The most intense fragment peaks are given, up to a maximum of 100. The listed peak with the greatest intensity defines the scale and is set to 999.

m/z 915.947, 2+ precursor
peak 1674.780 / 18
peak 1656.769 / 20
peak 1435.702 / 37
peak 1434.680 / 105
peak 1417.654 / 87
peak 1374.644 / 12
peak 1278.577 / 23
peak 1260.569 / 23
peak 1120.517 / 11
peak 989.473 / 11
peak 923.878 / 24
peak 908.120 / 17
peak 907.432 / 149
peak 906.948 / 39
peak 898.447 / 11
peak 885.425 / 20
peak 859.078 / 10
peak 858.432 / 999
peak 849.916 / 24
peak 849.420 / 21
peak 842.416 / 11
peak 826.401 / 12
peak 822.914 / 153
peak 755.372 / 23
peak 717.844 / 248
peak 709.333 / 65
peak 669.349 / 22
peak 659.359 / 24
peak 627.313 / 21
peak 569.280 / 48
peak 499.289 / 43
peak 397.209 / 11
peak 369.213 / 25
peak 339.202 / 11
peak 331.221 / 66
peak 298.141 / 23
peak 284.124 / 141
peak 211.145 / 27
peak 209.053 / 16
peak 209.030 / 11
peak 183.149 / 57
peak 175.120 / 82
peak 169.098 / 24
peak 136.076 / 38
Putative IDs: {"DAPIPAEMFAEQAERR": "near certain"}
Mods: none
Bond coverage: 8 of 15
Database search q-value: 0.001
Residues the ladder does not order: P5-E7, M8-E11, Q12-E14
Peak assignments: 169.098 (int(AP)) | 175.120 (y1) | 183.149 (int(PI-CO)) | 211.145 (int(PI)) | 284.124 (b3) | 298.141 (int(PAE)) | 331.221 (y2) | 369.213 (a4) | 397.209 (b4) | 569.280 (y9++) | 659.359 (y5) | 709.333 (y12-NH3++) | 717.844 (y12++) | 822.914 (y14++) | 842.416 (y7-NH3) | 849.420 (y15-H2O++) | 849.916 (y15-NH3++) | 858.432 (y15++) | 906.948 (p-H2O++) | 907.432 (p-NH3++) | 989.473 (y8-NH3) | 1120.517 (y9-NH3) | 1417.654 (y12-NH3) | 1434.680 (y12) | 1656.769 (b15)

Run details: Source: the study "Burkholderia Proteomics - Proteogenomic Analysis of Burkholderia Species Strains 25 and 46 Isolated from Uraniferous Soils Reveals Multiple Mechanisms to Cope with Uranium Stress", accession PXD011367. The sample comes from Burkholderia sp. H5.7(2011). Sample conditions: strain: SRS-46; genome: SAMN08567954; material: cells; treatment: untreated (no uranium); dose: 0 µM uranium; time: 1 day; medium: 4 M medium with 0.04% yeast extract. Enzyme used for proteolysis: trypsin. Instrument for these spectra: Q Exactive.